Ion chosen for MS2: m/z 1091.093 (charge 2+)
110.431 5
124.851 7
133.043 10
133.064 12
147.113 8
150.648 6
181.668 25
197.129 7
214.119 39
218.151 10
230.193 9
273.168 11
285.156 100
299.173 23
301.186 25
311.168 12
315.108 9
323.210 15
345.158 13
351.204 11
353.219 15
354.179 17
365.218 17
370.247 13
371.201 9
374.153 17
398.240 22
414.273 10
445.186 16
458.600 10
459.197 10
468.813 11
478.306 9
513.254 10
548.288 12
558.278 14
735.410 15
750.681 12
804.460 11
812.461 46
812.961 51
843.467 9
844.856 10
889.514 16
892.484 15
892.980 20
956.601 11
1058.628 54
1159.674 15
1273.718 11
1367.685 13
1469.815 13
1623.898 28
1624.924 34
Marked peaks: 147.113 (y1 +K), 218.151 (y2 +A), 365.218 (y3 +F), 478.306 (y4 +L), 735.410 (y6 +QE), 1058.628 (y9 +PLL), 1159.674 (y10 +T), 1273.718 (y11 +N), 1623.898 (y15), 812.461 (y15++), 892.484 (y16++ +C(cam)), 214.119 (b2 +VN), 285.156 (b3 +A), 398.240 (b4 +L), 558.278 (b5 +C(cam)), 370.247 (a4), 197.129 (internal PV), 299.173 (internal NAL), 345.158 (internal ALC(cam)), 351.204 (internal PGPV), 133.043 (imm(C(cam))), 812.961 (y15++ isotope), 892.980 (y16++ isotope)
Sequence: VNALC(cam)PGPVNTPLLQELFAK
Estimated confidence: firm, 99%
Modified residues: carbamidomethylation on C5
Elemental formula: C99H161N25O28S
Theoretical neutral mass: 2180.1664 Da
Backbone bonds with an ion: 12 of 19
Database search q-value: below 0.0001
Species: Mycobacterium tuberculosis
Precursor neutral mass: 2180.171 Da
Stretches of unproven order: V1-N2, P6-V9, P12-L14, Q15-E16

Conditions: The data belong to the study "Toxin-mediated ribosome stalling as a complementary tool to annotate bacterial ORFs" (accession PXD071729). Organism: Mycobacterium tuberculosis H37Rv. Protease for the digest: trypsin. The instrument in this experiment was Orbitrap Eclipse.